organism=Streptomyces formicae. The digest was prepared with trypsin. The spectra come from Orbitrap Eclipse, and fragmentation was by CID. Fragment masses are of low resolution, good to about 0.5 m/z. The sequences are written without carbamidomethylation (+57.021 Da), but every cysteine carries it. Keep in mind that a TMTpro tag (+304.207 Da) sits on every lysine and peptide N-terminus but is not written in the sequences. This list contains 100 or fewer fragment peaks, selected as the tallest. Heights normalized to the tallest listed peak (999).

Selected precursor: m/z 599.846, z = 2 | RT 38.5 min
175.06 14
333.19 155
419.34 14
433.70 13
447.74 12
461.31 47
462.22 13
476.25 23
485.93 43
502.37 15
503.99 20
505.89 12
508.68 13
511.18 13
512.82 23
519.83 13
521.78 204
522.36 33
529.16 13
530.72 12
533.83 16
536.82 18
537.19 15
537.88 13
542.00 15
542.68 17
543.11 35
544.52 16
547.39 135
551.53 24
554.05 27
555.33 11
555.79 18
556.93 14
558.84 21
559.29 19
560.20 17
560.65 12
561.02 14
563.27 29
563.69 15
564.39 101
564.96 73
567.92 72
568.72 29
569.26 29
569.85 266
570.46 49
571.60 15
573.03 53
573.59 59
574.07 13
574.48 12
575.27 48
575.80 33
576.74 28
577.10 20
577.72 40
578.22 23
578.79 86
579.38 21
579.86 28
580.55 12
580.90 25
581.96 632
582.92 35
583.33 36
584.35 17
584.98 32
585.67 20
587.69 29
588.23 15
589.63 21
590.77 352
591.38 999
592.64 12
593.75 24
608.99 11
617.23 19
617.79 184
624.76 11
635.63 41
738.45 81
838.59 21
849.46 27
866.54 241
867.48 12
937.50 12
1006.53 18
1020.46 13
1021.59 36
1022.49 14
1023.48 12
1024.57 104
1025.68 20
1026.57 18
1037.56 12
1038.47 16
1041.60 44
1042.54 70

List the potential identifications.
RYIEASR (fairly confident, 95%)

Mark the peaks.
y3: 333.19
b1: 461.31
y5: 575.27
parent-H2O++: 590.77
y6: 738.45
b4-NH3: 849.46
b4: 866.54
b4 iso1: 867.48
b6: 1024.57
b6 iso1: 1025.68

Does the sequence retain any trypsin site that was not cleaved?
1, namely after R1.

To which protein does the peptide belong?
Glutathione hydrolase proenzyme (KY5_6696, A0A291QJS0), residues 316 to 322.